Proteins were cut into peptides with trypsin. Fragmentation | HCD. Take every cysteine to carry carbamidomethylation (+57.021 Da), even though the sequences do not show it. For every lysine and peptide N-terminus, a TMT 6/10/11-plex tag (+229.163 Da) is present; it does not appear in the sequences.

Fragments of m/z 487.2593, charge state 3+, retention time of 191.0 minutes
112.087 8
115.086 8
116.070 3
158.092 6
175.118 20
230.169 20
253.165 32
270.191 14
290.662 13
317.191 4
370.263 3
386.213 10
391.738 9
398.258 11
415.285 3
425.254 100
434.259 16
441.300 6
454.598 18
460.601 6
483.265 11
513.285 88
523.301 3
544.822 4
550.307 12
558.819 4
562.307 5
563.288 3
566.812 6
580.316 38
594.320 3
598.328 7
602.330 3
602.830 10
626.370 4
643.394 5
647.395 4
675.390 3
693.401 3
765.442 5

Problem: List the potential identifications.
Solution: PADLRPPS[+79.9663]AAR
Reliability: 99%
Could also be: -

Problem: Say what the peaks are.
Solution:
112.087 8 imm(R-NH3)
115.086 8 none
116.070 3 none
158.092 6 y1-NH3
175.118 20 y1
230.169 20 whole tag
253.165 32 none
270.191 14 int(LR)
290.662 13 y6-H3PO4^2
317.191 4 y3
370.263 3 a2
386.213 10 y4-H3PO4
391.738 9 b5^2
398.258 11 b2
415.285 3 none
425.254 100 y8-H3PO4^2
434.259 16 none
441.300 6 none
454.598 18 p-H3PO4^3
460.601 6 none
483.265 11 y5-H3PO4
513.285 88 b3
523.301 3 b8-H3PO4^2
544.822 4 none
550.307 12 none
558.819 4 b9-H3PO4^2
562.307 5 none
563.288 3 b8-H2O^2
566.812 6 none
580.316 38 y6-H3PO4
594.320 3 none
598.328 7 none
602.330 3 none
602.830 10 none
626.370 4 b4
643.394 5 none
647.395 4 none
675.390 3 none
693.401 3 none
765.442 5 b5-NH3

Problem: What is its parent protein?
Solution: Guanylate kinase 1 (CHLRE_08g377350v5, A0A2K3DHS7), residues 951 to 961.